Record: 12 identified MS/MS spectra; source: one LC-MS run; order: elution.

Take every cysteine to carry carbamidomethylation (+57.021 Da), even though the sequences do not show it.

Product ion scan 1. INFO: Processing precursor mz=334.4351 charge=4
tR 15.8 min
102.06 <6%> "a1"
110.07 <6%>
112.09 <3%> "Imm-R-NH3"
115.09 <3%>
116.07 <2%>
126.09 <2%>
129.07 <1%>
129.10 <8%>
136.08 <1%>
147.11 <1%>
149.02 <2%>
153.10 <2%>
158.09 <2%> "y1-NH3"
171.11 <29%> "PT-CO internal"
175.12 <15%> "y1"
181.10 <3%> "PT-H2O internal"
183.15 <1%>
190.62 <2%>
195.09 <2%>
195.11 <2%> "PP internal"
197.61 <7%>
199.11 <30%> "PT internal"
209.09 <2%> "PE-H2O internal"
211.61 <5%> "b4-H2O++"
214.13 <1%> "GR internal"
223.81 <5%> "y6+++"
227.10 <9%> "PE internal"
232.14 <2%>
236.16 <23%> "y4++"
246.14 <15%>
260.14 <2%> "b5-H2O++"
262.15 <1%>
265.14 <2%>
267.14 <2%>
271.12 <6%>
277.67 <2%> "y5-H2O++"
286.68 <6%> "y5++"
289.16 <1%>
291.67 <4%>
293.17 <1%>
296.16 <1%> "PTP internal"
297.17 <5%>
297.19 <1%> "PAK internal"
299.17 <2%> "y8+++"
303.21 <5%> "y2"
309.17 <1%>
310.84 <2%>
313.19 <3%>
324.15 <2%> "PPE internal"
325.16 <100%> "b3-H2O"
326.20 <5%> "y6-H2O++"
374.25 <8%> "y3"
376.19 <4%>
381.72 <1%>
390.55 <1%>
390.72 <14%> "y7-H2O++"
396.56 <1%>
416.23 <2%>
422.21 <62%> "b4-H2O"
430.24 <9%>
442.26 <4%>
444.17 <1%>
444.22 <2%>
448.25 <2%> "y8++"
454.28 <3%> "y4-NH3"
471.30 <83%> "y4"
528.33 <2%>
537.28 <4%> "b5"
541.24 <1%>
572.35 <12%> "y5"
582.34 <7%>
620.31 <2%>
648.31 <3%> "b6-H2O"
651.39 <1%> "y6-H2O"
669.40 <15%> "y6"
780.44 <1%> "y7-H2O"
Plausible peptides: {"EGRPPEPTPAKR": "very high"}
Modified residues: none; Source protein: Serine/arginine repetitive matrix protein 2 (SRRM2, Q9UQ35); Protein's organism: Homo sapiens

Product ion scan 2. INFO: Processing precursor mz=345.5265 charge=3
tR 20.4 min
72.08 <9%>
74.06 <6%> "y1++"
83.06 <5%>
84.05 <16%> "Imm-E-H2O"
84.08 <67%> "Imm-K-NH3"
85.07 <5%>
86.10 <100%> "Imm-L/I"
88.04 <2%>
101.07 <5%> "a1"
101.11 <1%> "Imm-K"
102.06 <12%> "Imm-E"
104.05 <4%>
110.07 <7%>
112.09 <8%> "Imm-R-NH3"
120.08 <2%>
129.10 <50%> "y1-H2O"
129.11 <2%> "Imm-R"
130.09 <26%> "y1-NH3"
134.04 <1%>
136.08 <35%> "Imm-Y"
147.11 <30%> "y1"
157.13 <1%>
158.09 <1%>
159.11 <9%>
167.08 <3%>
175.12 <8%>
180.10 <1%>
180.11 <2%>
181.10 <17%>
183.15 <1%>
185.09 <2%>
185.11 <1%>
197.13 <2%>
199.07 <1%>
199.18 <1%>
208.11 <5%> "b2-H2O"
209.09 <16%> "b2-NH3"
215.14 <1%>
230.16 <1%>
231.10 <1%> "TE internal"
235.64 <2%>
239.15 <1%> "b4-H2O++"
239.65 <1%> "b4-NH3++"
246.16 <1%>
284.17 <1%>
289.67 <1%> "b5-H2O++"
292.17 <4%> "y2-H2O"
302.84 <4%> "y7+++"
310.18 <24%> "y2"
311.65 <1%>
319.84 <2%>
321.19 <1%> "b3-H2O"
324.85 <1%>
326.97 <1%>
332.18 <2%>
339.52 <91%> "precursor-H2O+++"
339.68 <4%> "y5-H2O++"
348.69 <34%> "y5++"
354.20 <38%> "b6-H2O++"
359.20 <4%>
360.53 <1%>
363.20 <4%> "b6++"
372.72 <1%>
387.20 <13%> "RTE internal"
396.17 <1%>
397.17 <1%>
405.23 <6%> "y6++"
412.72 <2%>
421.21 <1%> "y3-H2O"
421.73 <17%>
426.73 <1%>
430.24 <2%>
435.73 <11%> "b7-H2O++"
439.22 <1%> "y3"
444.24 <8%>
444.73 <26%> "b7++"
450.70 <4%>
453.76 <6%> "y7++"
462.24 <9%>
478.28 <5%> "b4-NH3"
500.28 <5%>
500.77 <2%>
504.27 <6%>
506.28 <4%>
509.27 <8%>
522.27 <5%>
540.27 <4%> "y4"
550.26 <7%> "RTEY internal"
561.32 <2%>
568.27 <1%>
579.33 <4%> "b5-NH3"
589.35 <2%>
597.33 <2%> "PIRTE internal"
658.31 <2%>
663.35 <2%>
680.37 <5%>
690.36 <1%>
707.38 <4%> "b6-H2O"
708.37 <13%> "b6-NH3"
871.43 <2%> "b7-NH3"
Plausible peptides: {"QPIRTEYK": "very high"}
Modified residues: none; Source protein: Pre-mRNA-processing-splicing factor 8 (PRPF8, Q6P2Q9); Protein's organism: Homo sapiens

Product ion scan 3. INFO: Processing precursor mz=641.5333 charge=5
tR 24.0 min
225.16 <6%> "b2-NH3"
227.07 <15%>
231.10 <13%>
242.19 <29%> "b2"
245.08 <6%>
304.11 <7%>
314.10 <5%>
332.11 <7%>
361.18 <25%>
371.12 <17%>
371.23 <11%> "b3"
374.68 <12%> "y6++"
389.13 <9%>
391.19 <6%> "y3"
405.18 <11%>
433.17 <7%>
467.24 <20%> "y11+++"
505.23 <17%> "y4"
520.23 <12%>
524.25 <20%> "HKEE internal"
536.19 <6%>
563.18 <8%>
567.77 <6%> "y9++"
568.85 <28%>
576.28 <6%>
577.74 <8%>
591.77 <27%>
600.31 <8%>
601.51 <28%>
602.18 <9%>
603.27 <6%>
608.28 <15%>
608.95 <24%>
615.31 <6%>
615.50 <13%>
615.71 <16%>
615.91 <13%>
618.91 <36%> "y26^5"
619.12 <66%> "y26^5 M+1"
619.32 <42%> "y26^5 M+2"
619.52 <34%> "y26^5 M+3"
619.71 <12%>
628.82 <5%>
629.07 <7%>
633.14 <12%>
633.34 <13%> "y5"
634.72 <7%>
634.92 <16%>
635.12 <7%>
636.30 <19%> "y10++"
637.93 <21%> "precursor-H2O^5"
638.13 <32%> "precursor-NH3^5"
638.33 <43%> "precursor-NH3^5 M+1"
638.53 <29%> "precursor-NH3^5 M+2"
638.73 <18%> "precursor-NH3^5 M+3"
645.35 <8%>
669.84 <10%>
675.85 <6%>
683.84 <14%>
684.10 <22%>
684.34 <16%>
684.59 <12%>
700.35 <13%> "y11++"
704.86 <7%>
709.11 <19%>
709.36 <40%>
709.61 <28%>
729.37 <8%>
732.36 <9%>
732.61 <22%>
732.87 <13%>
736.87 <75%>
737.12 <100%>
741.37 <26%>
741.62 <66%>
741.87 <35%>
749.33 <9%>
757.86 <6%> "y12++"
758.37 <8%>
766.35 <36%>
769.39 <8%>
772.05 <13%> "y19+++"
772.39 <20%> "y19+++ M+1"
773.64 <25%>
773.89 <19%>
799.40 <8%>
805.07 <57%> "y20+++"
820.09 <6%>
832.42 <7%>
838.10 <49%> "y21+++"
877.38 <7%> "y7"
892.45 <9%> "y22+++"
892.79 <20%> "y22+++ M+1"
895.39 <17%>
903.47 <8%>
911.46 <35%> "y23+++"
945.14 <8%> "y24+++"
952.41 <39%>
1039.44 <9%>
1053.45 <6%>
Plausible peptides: {"LKETGYVVERPSTTKDKHKEEDKNSER": "very high"}
Modified residues: none; Source protein: Bcl-2-associated transcription factor 1 (BCLAF1, Q9NYF8); Protein's organism: Homo sapiens

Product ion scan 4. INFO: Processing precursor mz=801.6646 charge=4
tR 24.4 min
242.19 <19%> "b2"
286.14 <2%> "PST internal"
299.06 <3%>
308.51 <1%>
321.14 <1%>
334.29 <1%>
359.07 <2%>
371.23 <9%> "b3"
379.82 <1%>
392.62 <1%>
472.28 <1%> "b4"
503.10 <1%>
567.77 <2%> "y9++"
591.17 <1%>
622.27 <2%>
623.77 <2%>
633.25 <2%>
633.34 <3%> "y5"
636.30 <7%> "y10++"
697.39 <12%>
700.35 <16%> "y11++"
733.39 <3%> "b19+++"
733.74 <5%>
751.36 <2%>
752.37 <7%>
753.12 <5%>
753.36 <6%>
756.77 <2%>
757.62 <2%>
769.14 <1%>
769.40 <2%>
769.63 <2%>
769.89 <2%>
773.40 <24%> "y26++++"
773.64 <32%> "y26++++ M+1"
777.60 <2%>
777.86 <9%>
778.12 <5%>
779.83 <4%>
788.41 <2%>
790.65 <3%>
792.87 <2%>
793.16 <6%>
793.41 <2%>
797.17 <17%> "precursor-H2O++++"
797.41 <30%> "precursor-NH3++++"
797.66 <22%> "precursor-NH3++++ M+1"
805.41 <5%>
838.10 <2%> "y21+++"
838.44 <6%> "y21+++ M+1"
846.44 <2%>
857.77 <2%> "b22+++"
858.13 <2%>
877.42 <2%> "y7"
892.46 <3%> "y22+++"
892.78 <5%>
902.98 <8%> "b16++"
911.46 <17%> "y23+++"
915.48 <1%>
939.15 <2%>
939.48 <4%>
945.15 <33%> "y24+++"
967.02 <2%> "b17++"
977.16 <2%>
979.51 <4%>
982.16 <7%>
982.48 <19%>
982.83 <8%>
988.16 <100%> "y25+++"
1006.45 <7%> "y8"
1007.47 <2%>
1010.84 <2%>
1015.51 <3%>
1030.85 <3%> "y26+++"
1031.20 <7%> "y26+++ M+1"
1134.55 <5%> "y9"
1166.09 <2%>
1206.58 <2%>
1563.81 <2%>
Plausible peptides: {"LKETGYVVERPSTTKDKHKEEDKNSER": "high"}
Modified residues: none; Source protein: Bcl-2-associated transcription factor 1 (BCLAF1, Q9NYF8); Protein's organism: Homo sapiens

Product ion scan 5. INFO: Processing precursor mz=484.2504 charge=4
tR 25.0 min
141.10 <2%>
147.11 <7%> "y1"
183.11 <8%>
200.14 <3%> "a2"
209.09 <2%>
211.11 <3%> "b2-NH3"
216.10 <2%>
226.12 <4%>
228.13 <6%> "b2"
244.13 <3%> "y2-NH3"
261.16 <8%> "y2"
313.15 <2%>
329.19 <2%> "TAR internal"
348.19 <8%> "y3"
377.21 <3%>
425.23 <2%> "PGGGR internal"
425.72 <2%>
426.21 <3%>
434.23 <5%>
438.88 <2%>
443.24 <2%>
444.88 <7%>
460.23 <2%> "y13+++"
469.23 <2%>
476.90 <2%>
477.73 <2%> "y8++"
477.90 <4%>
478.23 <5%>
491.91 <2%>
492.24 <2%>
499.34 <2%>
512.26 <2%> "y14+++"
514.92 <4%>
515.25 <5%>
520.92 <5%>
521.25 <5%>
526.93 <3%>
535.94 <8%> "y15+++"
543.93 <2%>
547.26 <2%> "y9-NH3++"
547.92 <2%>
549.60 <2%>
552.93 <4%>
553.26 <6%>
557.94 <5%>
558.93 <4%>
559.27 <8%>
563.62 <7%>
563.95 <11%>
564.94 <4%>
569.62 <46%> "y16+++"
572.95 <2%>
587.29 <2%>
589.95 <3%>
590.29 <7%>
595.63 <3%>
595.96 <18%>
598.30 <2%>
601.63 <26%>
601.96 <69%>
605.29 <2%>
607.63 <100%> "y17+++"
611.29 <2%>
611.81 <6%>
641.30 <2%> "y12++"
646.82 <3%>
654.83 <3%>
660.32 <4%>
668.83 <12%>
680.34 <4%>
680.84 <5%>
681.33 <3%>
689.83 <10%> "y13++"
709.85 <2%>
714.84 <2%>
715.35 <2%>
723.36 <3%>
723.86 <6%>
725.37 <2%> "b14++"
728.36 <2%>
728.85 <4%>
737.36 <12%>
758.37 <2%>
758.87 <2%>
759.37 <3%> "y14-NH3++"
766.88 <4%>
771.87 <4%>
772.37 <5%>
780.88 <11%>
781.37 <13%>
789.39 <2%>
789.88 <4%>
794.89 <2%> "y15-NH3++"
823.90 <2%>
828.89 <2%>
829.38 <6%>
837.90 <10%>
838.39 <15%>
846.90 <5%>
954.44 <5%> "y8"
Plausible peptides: {"INTARPGGGRPGWEHSNK": "very high"}
Modified residues: none; Source protein: E3 ubiquitin-protein ligase RBBP6 (RBBP6, Q7Z6E9); Protein's organism: Homo sapiens

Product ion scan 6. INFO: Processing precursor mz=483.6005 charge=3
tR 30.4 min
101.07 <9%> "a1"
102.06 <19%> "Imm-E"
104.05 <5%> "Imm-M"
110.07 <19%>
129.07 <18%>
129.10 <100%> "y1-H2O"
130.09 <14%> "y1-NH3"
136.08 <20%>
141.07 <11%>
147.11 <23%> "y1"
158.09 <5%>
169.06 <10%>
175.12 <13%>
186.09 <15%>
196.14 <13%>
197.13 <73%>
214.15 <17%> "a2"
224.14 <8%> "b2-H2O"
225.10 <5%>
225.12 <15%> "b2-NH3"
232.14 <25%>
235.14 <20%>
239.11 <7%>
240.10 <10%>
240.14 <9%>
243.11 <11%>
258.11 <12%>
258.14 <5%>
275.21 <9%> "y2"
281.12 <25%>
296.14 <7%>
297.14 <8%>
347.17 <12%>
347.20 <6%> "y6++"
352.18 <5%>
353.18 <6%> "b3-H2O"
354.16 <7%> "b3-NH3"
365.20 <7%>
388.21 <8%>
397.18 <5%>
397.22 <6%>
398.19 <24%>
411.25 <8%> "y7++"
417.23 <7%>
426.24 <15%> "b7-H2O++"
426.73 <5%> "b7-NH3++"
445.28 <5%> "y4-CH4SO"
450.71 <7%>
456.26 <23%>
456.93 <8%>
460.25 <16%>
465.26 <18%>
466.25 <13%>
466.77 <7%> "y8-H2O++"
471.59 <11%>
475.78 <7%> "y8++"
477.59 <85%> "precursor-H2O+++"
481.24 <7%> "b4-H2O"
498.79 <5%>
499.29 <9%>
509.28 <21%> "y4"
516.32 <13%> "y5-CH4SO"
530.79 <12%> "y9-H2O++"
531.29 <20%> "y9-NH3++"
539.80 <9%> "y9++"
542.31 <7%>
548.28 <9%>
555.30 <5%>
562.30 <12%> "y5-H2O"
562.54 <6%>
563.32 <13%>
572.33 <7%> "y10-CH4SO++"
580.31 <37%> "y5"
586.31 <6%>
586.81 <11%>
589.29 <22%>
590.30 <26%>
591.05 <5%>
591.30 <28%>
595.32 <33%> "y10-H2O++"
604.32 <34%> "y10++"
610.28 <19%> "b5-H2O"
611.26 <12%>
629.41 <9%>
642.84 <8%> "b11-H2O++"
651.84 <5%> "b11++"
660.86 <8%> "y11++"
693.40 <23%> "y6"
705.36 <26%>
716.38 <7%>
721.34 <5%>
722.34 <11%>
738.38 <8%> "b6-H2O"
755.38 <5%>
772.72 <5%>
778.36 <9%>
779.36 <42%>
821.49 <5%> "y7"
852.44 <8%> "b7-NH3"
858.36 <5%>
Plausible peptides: {"QIEQEKLASM(ox)KK": "very high"}
Modified residues: oxidation on M10; Source protein: Serine/arginine repetitive matrix protein 1 (SRRM1, Q8IYB3); Protein's organism: Homo sapiens

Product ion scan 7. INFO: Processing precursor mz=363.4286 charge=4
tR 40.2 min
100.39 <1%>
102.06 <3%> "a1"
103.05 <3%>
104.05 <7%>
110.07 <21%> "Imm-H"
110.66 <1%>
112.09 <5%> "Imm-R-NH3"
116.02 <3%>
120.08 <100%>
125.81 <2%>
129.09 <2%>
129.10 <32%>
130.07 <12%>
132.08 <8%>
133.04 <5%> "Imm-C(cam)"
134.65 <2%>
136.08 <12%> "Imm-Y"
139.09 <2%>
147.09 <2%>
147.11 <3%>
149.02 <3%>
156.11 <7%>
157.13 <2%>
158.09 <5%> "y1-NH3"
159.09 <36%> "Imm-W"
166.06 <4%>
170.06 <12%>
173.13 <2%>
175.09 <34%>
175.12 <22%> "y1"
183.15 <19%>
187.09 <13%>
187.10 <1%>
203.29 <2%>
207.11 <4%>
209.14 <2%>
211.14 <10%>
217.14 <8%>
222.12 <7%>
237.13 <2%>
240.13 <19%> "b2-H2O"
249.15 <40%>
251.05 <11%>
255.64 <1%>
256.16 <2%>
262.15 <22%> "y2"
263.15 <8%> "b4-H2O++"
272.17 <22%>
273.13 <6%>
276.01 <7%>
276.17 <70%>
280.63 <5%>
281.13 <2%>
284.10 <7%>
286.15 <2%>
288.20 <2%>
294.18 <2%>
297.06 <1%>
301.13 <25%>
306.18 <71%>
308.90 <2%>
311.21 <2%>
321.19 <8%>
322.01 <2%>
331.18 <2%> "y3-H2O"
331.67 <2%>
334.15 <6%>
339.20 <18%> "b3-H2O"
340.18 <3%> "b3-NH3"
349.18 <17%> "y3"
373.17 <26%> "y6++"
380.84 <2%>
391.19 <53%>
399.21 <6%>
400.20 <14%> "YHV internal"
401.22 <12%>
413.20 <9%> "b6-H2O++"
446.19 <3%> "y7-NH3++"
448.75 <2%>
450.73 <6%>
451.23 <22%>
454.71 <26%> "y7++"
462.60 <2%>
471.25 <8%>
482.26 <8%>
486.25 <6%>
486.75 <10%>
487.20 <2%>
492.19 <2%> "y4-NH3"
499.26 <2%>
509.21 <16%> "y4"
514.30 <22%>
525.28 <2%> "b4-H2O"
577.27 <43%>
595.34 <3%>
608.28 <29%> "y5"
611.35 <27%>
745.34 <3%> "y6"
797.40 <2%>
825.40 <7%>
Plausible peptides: {"EKVWYHVCSSR": "very high"}
Modified residues: only the fixed ones; Source protein: ATP-dependent RNA helicase DDX1 (DDX1, Q92499); Protein's organism: Homo sapiens

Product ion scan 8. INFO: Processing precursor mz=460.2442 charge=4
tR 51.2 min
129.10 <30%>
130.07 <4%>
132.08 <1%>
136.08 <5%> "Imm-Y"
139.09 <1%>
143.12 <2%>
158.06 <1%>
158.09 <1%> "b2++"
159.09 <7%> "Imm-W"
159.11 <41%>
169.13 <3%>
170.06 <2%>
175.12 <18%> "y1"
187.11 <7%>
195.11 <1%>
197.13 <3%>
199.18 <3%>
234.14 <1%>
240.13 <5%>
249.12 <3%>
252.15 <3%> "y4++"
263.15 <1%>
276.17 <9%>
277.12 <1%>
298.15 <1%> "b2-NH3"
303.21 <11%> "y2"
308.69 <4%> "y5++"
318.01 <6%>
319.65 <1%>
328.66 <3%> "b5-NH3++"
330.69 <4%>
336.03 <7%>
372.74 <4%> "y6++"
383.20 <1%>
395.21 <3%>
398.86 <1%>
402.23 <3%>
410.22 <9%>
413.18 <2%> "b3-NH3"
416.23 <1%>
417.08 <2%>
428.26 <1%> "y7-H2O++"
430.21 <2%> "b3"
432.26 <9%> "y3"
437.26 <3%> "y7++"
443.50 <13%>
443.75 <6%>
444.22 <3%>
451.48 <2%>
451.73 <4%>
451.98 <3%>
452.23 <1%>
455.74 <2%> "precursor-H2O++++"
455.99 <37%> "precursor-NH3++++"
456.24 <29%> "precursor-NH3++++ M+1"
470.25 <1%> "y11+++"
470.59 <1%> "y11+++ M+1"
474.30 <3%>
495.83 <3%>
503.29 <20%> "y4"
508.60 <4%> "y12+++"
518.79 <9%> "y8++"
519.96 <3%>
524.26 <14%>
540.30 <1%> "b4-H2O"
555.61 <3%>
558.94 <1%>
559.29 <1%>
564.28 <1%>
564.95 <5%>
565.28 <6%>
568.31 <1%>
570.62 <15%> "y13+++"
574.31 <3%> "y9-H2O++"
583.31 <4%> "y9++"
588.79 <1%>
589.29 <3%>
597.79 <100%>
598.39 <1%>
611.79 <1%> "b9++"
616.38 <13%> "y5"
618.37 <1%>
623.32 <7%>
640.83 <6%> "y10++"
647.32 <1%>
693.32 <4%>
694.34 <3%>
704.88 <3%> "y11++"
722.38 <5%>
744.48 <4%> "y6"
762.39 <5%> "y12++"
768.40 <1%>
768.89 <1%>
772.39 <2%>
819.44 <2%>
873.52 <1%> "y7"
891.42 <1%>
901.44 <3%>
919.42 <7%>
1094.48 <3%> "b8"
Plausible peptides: {"KWDKDEYEKLAEKR": "very high"}
Modified residues: none; Source protein: Zinc finger matrin-type protein 2 (ZMAT2, Q96NC0); Protein's organism: Homo sapiens

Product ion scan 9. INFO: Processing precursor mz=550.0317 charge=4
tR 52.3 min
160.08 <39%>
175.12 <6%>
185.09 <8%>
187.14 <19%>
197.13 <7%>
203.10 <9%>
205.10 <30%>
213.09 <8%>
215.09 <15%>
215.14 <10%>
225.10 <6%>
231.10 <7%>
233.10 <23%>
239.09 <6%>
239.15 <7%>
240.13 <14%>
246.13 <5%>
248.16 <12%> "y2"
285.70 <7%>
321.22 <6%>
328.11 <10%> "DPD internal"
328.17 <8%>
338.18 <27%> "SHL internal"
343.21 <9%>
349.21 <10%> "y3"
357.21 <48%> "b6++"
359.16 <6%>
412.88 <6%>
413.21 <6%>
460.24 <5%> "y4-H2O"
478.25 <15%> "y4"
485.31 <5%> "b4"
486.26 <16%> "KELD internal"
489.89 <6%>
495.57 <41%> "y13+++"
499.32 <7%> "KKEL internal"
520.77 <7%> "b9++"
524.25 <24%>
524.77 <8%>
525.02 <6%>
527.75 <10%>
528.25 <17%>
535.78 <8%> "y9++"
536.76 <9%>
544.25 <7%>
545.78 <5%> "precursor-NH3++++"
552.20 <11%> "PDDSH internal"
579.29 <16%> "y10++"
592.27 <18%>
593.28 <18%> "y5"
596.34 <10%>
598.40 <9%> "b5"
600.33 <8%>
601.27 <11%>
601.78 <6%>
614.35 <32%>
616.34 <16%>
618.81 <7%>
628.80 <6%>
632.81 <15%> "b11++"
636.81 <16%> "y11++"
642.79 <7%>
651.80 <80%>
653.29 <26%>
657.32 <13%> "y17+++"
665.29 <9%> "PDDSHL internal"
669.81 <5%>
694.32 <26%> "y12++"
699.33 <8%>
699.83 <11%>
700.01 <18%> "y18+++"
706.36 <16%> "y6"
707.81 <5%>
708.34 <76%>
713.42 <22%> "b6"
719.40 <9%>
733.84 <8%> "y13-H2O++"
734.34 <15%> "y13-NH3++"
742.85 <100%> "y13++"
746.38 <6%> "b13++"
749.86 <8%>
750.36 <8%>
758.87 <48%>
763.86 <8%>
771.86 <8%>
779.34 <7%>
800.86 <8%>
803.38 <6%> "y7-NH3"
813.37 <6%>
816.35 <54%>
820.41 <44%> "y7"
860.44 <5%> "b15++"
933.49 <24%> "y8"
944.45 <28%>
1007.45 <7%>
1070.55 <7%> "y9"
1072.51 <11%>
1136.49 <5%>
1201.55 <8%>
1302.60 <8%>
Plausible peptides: {"VKKELDPDDSHLNLDETTK": "very high"}
Modified residues: none; Source protein: Bromodomain-containing protein 9 (BRD9, Q9H8M2); Protein's organism: Homo sapiens

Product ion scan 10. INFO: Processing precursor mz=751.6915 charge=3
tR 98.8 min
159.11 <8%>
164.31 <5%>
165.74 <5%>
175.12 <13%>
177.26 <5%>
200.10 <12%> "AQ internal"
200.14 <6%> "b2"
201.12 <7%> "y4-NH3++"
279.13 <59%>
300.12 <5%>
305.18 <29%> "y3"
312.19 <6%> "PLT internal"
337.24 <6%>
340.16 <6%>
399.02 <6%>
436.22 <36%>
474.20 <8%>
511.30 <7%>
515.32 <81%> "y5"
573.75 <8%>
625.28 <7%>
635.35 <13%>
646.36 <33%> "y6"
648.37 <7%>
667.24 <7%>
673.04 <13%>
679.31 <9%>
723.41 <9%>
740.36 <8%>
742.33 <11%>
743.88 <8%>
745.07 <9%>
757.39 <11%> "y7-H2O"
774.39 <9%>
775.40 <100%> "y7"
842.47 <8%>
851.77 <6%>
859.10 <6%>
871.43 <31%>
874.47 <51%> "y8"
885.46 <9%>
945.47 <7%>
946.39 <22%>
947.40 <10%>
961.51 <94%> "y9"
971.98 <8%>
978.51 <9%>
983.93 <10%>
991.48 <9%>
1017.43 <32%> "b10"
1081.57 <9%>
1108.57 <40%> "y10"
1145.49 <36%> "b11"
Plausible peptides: {"AKEGMGQDEAQFSVEMPLTGK": "very high"}
Modified residues: none; Source protein: Splicing factor Cactin (CACTIN, Q8WUQ7); Protein's organism: Homo sapiens

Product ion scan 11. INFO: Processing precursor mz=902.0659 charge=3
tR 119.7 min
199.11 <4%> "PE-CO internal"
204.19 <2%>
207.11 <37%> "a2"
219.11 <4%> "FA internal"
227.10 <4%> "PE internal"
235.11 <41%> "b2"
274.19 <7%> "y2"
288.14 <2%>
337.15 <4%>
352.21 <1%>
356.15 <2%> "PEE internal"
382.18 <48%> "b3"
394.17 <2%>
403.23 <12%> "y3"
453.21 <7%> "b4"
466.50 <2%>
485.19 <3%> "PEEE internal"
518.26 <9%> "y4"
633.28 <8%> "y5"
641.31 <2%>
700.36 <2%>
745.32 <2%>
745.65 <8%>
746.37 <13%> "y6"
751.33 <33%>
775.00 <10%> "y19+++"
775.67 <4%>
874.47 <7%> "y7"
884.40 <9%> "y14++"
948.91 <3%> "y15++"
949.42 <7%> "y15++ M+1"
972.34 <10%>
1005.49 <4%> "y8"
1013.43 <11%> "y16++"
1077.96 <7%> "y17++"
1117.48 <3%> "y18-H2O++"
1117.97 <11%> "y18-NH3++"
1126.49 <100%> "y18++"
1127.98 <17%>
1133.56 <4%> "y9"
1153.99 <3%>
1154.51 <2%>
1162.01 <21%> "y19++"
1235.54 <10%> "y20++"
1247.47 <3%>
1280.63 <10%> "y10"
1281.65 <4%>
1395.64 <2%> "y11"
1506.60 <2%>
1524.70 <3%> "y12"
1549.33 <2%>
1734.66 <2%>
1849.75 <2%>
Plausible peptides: {"SFFAPEEENEEDFQMKIDDEVR": "very high"}
Modified residues: none; Source protein: Transcription initiation factor TFIID subunit 1 (TAF1, P21675); Protein's organism: Homo sapiens

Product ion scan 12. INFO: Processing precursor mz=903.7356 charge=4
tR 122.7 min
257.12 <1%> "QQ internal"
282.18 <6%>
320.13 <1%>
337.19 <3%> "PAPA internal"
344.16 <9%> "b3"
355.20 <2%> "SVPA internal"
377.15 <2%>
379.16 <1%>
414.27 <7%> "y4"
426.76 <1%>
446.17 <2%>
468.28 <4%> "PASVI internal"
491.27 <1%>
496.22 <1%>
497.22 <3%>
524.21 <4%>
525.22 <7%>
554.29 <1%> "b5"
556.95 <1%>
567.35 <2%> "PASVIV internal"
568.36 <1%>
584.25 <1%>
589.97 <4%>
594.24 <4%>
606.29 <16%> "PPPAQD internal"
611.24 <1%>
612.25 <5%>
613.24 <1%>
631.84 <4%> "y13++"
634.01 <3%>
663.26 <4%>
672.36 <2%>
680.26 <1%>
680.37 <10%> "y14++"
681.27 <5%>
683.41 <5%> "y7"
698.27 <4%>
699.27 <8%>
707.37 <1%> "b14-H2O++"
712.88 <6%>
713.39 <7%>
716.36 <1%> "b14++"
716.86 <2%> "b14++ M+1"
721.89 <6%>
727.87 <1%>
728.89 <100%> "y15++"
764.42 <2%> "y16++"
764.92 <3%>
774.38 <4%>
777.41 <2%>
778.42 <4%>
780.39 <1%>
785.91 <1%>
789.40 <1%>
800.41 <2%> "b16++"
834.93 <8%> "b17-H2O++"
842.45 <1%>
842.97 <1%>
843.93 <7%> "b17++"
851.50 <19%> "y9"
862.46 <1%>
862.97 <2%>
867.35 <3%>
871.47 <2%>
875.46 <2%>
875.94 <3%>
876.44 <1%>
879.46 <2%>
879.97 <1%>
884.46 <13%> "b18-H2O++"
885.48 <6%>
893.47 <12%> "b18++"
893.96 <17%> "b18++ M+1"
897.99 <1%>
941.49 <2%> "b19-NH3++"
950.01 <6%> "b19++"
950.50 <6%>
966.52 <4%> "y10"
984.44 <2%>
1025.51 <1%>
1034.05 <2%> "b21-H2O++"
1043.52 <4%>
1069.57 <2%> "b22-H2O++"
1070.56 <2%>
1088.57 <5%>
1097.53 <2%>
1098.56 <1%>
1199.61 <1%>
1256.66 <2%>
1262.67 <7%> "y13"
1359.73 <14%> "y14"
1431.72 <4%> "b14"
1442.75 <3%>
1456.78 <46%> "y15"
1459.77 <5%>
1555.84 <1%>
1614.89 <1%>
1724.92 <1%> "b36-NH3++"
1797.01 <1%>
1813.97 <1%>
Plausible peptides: {"SQQPLSAEGPHLSVPASVIVSAPPPAQDPAPATPVAK": "high"}
Modified residues: none; Source protein: BRD4-interacting chromatin-remodeling complex-associated protein (BICRA, Q9NZM4); Protein's organism: Homo sapiens

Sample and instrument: Sample: Homo sapiens. Sample conditions: strain: HEK293T; material: cells. The sample was digested using trypsin. Method used for fragmentation: HCD.